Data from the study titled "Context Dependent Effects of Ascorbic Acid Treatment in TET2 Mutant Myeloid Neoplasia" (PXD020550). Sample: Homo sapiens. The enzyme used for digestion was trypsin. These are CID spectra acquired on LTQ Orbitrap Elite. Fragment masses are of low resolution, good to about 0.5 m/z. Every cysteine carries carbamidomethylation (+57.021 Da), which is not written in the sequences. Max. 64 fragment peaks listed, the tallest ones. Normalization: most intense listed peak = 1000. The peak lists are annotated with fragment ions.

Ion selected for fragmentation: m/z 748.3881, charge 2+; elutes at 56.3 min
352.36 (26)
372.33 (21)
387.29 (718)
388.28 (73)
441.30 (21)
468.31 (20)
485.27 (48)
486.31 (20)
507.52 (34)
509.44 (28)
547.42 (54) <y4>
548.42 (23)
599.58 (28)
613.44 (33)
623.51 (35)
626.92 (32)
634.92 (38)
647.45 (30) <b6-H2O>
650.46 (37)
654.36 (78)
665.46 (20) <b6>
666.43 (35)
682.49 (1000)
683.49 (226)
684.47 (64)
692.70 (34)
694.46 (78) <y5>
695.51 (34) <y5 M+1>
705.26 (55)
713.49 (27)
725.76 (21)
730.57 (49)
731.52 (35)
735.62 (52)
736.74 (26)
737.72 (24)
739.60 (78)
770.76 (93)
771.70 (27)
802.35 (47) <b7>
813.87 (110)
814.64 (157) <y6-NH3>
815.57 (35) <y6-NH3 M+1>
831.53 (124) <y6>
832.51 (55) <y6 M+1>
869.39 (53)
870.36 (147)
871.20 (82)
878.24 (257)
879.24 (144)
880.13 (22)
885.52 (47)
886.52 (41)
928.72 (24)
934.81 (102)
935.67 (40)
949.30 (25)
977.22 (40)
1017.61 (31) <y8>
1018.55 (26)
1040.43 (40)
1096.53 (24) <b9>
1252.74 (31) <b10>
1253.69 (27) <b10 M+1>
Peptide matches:
  SYLDSVHFFRPK (90%)
Monoisotopic mass: 1494.7619 Da | Precursor mass error: -0.2 ppm | Share of listed intensity explained: 15% | Cleavages seen: 6 of 11 | Protein match: Histone acetyltransferase p300 (EP300, Q09472) | Position in protein: 1396-1407 | Observed mass: 1494.762 Da | Termini: one end was not made by the enzyme | Order taken from the database: S1-D4, S5-V6, P11-K12